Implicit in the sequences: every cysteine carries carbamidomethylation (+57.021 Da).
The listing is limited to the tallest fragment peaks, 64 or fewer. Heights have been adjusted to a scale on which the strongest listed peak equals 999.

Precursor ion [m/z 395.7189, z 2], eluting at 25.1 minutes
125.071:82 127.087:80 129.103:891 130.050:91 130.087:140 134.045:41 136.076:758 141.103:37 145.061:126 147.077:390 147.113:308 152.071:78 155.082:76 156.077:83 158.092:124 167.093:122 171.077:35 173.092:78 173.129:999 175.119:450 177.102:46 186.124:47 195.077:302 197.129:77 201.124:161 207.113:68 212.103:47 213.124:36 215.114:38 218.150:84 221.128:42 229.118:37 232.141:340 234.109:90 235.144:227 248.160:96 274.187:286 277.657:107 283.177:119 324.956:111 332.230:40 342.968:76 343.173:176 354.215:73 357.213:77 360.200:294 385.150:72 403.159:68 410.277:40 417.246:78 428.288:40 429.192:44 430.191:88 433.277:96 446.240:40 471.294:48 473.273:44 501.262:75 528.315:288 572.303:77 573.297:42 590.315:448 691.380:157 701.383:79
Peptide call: SLKVESGA
Assignment confidence: 0.98
Other contenders: none in contention
PTMs: none
Calculated monoisotopic mass: 789.4232 Da
Error: +0.0 ppm
Intensity explained: 24%
Species: Homo sapiens
Peptide ends: one end was not made by the enzyme
Peak identities: y2 147.077, a2 173.129, b2 201.124, y3 234.109, internal KVE 357.213, b4-H2O 410.277, b4 428.288, y6-H2O 572.303, y6 590.315, b7 701.383

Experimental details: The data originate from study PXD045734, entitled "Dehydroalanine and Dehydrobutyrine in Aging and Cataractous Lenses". Sample species: Homo sapiens. Conditions of this sample: material: lens fiber cells; extract: urea-insoluble fraction; lens region: outer nucleus. Protease for the digest: trypsin. Instrument: Q Exactive (fragmentation by HCD).